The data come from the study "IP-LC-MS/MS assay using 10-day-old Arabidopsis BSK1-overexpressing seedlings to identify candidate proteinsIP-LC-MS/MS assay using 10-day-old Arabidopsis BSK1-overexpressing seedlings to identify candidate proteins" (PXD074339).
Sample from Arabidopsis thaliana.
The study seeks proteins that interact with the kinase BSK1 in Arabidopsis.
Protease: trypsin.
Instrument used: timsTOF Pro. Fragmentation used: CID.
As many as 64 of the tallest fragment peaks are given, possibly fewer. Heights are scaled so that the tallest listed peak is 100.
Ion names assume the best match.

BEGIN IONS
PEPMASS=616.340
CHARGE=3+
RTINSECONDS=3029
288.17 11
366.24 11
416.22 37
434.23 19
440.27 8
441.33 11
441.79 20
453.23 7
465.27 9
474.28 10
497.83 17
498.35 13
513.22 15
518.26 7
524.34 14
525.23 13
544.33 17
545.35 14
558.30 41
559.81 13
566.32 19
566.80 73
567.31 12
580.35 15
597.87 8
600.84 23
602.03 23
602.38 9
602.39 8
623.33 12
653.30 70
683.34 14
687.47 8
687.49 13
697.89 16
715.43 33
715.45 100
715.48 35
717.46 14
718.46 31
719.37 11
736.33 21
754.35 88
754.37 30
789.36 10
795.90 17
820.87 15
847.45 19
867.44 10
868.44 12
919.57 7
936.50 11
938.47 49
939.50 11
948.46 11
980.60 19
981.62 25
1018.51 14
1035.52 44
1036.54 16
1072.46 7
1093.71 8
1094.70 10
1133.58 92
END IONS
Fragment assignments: 518.26 (y9(2+)) | 545.35 (b5) | 566.80 (y10(2+)) | 567.31 (internal PPALTS) | 597.87 (b12(2+)) | 602.38 (b6) | 623.33 (y11(2+)) | 653.30 (y5) | 715.45 (b7) | 736.33 (y6-18) | 754.35 (y6) | 867.44 (y7) | 938.47 (y8) | 980.60 (b10) | 1018.51 (y9-17) | 1035.52 (y9)
First choice: KIFVGGLPPALTSDEFR [high]
Formula: C86H135N21O24
Theoretical neutral mass: 1845.9989 Da
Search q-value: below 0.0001
Stretches of unproven order: K1-G5, S13-R17